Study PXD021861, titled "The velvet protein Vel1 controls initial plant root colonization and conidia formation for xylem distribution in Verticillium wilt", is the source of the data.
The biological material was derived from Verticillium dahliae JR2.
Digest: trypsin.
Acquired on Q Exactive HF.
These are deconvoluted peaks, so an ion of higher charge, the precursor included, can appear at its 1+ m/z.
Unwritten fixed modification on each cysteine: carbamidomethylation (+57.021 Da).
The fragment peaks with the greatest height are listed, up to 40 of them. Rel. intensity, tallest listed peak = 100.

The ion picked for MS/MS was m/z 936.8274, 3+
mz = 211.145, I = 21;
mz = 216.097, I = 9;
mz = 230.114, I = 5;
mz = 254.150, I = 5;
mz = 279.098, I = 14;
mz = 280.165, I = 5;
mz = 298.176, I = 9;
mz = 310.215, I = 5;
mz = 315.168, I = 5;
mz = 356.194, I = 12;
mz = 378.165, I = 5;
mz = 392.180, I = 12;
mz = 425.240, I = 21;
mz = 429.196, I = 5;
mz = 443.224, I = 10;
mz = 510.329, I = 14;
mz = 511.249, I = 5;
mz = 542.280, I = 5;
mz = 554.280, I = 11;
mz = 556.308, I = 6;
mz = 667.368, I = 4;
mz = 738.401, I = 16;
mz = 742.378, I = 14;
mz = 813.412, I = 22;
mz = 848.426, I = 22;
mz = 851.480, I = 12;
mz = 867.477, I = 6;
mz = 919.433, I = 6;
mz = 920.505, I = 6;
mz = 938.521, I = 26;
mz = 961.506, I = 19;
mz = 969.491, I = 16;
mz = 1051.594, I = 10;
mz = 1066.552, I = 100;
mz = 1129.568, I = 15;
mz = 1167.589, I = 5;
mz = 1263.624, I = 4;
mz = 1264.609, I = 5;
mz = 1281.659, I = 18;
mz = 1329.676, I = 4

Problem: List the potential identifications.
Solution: LSPLVDELALYDVVNTPGVAADLSHIS
Posterior probability: 99%
Alternative assignments: -

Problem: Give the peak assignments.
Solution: y11 at 1066.55, b9 at 938.52, y8 at 813.41, int(PL) at 211.15, int(PLVD) at 425.24, y13 at 1281.66, y10 at 969.49, b5 at 510.33, int(YD) at 279.10, y7 at 742.38, int(LYD) at 392.18, y3 at 356.19, int(PLVDE) at 554.28, b10 at 1051.59, y4 at 443.22, b3 at 298.18, int(NT) at 216.10, b8 at 867.48, y5 at 556.31, b9-H2O at 920.51, int(PGV) at 254.15, int(PLV) at 310.22, y12 at 1167.59, int(DELA) at 429.20, b3-H2O at 280.17, y13-NH3 at 1264.61, int(YDV) at 378.17, int(VNT) at 315.17, int(PGVAAD) at 511.25, b12 at 1329.68, int(PLVDEL) at 667.37, y13-H2O at 1263.62

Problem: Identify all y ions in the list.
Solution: y3, y4, y5, y7, y8, y10, y11, y12 and y13.

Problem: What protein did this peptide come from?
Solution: Malate dehydrogenase (VDGE_06317, A0A444RRG8), residues 81 to 107 (other genes whose proteins hold it: 1).

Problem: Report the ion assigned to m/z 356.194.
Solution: mz=356.194; ion=y3; description=the last 3 residues (HIS), charge 1+

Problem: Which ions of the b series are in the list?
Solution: b3, b5, b8, b9, b10 and b12.